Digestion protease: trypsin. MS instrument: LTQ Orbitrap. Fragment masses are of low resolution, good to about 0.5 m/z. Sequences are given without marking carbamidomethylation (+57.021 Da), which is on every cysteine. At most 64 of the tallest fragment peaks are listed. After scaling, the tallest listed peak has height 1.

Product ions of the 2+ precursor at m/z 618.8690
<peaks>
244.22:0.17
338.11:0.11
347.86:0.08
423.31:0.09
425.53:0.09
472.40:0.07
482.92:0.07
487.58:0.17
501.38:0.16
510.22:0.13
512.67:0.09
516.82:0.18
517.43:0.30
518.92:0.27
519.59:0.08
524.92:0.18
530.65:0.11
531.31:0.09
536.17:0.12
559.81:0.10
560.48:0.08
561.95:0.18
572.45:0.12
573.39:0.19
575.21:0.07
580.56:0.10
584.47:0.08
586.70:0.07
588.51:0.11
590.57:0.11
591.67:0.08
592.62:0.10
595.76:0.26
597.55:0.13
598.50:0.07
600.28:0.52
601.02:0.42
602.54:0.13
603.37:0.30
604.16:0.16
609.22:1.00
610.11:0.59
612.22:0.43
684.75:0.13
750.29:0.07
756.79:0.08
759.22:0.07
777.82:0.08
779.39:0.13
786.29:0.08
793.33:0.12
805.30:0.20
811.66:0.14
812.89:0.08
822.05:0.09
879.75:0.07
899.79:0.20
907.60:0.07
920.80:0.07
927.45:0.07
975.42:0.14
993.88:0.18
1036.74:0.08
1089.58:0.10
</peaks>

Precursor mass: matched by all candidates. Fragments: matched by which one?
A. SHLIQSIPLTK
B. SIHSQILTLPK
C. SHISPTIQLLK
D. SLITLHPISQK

B: SIHSQILTLPK. In terms of matched b and y ions, the counts are 5 for A, 11 for B, 6 for C and 5 for D.

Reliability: 0.99
Identified fragments: 244.22 (y2); 425.53 (b4); 684.75 (y6); 899.79 (y8); 993.88 (b9); 1036.74 (y9)